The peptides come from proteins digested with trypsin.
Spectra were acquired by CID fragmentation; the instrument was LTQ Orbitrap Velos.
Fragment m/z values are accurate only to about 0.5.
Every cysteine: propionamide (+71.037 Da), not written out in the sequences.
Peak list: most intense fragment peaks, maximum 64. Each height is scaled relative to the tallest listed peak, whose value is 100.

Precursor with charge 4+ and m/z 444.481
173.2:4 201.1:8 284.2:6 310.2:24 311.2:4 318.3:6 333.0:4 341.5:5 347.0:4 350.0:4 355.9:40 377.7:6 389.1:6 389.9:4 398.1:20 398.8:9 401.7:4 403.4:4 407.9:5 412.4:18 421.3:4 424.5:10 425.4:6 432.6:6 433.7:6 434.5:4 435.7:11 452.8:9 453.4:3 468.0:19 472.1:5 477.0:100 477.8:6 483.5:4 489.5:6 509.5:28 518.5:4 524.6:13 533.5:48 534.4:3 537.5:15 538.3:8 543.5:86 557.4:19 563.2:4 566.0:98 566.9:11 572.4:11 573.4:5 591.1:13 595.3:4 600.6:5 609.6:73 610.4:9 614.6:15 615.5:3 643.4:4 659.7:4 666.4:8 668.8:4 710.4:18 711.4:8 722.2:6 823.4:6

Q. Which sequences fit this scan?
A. FGKDFDLASQKVEYK
Est. probability: 99%
Other candidates: none in contention

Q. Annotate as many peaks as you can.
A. y8++ = 477.0; y14+++ = 543.5; y9++ = 533.5; b6++ or y9+++ = 355.9; y2 = 310.2; y8-H2O++ = 468.0; b6 = 710.4; b7++ = 412.4; y13+++ or y9-H2O++ = 524.6; y10++ = 591.1; y5 = 666.4; b6 isotope = 711.4; b7 = 823.4; b5 = 595.3